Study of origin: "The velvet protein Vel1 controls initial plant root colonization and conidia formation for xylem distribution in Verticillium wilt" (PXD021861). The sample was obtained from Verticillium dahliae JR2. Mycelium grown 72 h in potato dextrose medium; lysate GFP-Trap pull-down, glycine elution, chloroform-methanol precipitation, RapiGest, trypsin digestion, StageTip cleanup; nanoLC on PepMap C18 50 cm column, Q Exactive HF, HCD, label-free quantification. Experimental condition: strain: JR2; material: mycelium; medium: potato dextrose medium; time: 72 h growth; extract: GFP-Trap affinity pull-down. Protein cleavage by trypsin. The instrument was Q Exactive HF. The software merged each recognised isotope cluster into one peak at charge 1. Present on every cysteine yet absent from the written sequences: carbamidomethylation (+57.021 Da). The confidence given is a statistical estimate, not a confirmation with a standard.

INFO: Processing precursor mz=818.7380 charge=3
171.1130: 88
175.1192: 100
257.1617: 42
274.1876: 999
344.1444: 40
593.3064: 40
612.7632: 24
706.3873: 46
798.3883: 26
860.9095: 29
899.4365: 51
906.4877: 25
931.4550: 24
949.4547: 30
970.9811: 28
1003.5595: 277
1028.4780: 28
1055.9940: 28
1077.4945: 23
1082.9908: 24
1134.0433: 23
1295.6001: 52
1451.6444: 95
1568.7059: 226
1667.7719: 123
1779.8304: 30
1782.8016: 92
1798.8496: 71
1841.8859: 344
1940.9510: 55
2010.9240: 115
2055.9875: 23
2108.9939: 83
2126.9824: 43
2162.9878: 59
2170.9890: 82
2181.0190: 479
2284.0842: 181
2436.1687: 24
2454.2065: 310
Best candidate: none found